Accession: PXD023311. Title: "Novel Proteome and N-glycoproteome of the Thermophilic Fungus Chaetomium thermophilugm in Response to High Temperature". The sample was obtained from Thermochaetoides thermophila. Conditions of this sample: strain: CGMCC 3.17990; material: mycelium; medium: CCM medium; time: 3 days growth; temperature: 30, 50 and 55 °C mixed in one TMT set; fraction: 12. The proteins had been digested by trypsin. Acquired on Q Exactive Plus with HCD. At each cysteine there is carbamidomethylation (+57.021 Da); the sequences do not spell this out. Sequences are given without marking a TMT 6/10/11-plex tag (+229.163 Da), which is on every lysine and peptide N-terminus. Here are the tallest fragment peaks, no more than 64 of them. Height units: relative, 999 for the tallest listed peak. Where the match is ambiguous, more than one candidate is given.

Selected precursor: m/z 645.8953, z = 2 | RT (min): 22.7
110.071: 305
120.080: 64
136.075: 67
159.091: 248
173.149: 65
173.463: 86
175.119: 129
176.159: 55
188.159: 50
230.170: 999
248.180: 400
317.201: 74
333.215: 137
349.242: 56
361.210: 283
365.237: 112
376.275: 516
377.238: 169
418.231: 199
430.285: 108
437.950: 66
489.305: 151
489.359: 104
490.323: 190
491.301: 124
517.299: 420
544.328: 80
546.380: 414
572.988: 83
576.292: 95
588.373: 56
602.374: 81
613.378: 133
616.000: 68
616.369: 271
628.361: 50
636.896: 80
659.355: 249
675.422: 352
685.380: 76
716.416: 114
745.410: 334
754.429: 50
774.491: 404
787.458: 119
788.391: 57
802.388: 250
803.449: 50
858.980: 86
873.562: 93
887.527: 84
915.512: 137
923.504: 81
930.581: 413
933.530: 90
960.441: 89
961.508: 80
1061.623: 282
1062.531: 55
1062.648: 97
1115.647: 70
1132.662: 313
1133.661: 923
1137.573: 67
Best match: MGVVEGLK
Estimated probability: 0.99
Molecular formula: C52[13C]8H105N11[15N]2O15S | Theoretical neutral mass: 1289.7783 Da | Error: -1.7 ppm | Bonds covered: 7 of 7 | Measured neutral mass: 1289.776 Da
Peak annotations:
ion	m/z
y1	376.275
y2	489.359
y3	546.380
y4	675.422
y5	774.491
y6	873.562
y7	930.581
b1	361.210
b2	418.231
b3	517.299
b4	616.369
b5	745.410
b7	915.512
a1	333.215
a3	489.305
a4	588.373
parent-H2O++	636.896
intact tag	230.170